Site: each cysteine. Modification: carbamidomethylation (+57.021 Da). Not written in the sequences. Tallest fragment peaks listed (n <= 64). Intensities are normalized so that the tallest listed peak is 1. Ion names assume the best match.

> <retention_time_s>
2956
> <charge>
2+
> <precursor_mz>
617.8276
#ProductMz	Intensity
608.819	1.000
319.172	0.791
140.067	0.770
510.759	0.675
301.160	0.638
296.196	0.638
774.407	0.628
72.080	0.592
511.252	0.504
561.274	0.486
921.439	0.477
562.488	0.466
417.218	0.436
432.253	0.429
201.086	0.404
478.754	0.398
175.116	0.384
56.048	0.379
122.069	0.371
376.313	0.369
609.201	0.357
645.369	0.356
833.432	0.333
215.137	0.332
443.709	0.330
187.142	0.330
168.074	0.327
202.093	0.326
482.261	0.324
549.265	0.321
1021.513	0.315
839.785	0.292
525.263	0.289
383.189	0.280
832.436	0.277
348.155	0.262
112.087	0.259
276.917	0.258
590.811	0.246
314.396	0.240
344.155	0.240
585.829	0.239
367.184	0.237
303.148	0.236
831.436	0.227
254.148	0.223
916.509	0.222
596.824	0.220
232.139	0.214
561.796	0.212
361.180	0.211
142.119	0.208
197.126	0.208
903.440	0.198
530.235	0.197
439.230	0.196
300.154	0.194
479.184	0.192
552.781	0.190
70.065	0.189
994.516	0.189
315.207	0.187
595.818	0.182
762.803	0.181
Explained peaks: 175.116 y1+ +R | 232.139 y2+ +G | 319.172 y3+ +S | 432.253 y4+ +L | 645.369 y6+ +NV | 774.407 y7+ +E | 921.439 y8+ +M[+15.9949] | 510.759 y9++ +V | 561.274 y10++ +T | 215.137 b2+ +LT | 301.160 y3-H2O+ | 903.440 y8-H2O+ | 197.126 b2-H2O+ | 296.196 b3-H2O+ | 187.142 a2+ | 608.819 p-H2O++ | 348.155 internal TVM[+15.9949] | 72.080 imm V | 112.087 imm R-NH3
Top candidate: LTVM[+15.9949]ENVLSGR
Chance of being right: 99%
Mods: oxidation on M4
Formula: C51H91N15O18S
Matched intensity: 41%
Protein: Phosphonate ABC transporter ATP-binding protein (phnC2, I3R6I6)
Species: Haloferax mediterranei
Order not shown by the fragments: N6-V7

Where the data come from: The sample was sourced from Haloferax mediterranei ATCC 33500. Conditions of this sample: strain: R-4 (ATCC 33500); material: membrane fraction (detergent micelles); genotype: wild type; treatment: anaerobic with 50 mM nitrate (denitrifying); time: 6 days anaerobic incubation; medium: 20% salt water with 0.5% yeast extract; extract: Triton X-100 solubilised membrane proteins; method: reversed-phase peptide LC, positive ESI QTOF, Auto MS/MS. Proteins were digested with trypsin. Fragmentation = CID.